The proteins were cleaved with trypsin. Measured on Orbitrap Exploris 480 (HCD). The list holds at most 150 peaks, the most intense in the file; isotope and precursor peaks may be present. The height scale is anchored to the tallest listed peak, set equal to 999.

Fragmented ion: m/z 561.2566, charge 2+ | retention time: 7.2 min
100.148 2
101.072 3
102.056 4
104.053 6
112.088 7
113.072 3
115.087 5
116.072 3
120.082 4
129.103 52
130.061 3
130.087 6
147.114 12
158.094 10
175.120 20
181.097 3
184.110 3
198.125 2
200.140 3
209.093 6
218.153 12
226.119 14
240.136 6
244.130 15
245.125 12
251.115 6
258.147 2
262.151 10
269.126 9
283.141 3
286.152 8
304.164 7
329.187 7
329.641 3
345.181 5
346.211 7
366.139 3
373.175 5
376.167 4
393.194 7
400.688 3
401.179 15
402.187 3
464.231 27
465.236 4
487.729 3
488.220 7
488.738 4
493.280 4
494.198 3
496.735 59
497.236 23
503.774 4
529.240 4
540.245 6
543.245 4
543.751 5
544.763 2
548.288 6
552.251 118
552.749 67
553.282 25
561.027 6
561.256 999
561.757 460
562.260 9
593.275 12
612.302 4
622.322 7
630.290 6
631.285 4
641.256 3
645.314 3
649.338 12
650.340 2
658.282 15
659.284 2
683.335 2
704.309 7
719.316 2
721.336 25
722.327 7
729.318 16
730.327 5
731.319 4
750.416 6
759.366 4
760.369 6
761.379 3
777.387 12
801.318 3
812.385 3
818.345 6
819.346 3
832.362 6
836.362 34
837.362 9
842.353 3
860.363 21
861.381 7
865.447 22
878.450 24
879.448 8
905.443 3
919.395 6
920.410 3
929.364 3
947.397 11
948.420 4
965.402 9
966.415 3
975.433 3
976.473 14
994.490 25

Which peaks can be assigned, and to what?
101.07 is imm Q; 102.06 is a1; 104.05 is imm M; 112.09 is imm R-NH3; 158.09 is y1-NH3; 175.12 is y1; 245.13 is y2-NH3; 262.15 is y2; 269.13 is b2-NH3; 286.15 is b2; 329.64 is b5++; 376.17 is y3-NH3; 393.19 is y3; 401.18 is b3; 464.23 is y4; 465.24 is y4 iso1; 487.73 is y8-H2O++; 488.22 is y8-NH3++; 496.74 is y8++; 497.24 is y8++ iso1; 529.24 is b4; 552.25 is precursor-H2O++; 552.75 is precursor-H2O++ iso1; 561.26 is precursor++; 561.76 is precursor++ iso1; 562.26 is precursor++ iso2; 593.28 is y5; 630.29 is a5; 641.26 is b5-NH3; 658.28 is b5; 659.28 is b5 iso1; 704.31 is y6-NH3; 721.34 is y6; 729.32 is b6; 730.33 is b6 iso1; 818.35 is y7-H2O; 819.35 is y7-H2O iso1; 832.36 is a7; 836.36 is y7; 837.36 is y7 iso1; 842.35 is b7-H2O; 860.36 is b7; 919.40 is a8; 947.40 is b8; 975.43 is y8-NH3

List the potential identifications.
ERDQEAMSR (99%)
Probably co-isolated: KEDKEFQAK [z=2] - 147.11 is y1; 218.15 is y2; 258.15 is b2; 346.21 is y3; 373.18 is b3; 493.28 is y4; 622.32 is y5; 750.42 is y6; 777.39 is b6; 865.45 is y7; 905.44 is b7; 976.47 is b8; 994.49 is y8